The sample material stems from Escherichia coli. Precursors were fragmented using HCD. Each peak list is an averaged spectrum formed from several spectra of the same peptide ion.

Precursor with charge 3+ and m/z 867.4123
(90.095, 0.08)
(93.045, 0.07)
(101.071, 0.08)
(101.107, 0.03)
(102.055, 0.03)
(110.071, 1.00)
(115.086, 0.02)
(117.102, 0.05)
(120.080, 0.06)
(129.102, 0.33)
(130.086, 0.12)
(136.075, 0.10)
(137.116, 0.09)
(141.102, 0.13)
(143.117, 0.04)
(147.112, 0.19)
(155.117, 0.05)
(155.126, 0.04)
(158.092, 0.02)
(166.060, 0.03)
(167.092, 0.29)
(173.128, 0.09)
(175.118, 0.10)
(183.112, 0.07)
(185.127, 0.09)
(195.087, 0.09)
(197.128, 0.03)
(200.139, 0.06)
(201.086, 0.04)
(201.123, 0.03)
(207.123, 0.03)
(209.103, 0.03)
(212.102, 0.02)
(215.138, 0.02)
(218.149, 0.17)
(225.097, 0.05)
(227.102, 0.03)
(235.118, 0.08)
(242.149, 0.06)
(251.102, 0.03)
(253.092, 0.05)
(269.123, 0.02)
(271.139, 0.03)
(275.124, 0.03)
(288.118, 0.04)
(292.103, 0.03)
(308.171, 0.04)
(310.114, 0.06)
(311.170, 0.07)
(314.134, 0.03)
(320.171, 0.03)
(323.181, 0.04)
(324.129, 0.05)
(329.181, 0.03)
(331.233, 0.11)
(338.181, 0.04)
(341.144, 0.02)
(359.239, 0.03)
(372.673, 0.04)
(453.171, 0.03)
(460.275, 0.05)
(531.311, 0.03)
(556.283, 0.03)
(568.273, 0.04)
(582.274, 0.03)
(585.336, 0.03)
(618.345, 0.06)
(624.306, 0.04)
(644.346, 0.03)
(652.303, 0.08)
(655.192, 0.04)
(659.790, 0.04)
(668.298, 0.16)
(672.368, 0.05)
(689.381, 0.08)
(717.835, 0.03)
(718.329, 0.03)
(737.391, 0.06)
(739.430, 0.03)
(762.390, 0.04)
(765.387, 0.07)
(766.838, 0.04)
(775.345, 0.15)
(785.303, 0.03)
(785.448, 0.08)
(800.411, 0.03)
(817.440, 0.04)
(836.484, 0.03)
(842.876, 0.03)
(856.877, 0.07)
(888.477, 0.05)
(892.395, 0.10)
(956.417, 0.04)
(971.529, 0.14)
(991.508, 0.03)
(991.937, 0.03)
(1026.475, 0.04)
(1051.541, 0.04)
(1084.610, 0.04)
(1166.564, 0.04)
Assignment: KAEEH[+57.0215]ISSSHGDVDYAQASAELAK
Confidence: favoured, 80%
Other candidates: KAEE[+57.0215]HISSSHGDVDYAQASAELAK, outside chance, 10%
Same sequence; the site is what is uncertain.
From protein: ATP synthase epsilon chain (atpC, P0A6E6)
Position in protein: 101-124
Fragment matches (top candidate):
- imm(Q), 101.071
- a1, 101.107
- imm(E), 102.055
- imm(H), 110.071
- y1-H2O, 129.102
- y1-NH3, 130.086
- imm(Y), 136.075
- y1, 147.112
- int HG-CO, 167.092
- b2-NH3, 183.112
- int LA, 185.127
- int HG, 195.087
- b2, 200.139
- int AE, 201.086
- y2-NH3, 201.123
- y2, 218.149
- int SH, 225.097
- int AQA, 271.139
- int SAE, 288.118
- int H[+57.0215]I, 308.171
- int HGD, 310.114
- b3-H2O, 311.170
- int EH[+57.0215], 324.129
- b3, 329.181
- y3, 331.233
- int EEH[+57.0215], 453.171
- y4, 460.275
- y5, 531.311
- b10++, 582.274
- y6, 618.345
- a5, 624.306
- b5, 652.303
- b12-NH3++, 659.790
- b12++, 668.298
- y7, 689.381
- b13++, 717.835
- b13++ iso1, 718.329
- a6, 737.391
- b6, 765.387
- b14-NH3++, 766.838
- b14++, 775.345
- y8-NH3, 800.411
- y8, 817.440
- b15++, 856.877
- y9, 888.477
- b16++, 892.395
- b17++, 956.417
- b18++, 991.937
- b9, 1026.475
- y10, 1051.541
- y11, 1166.564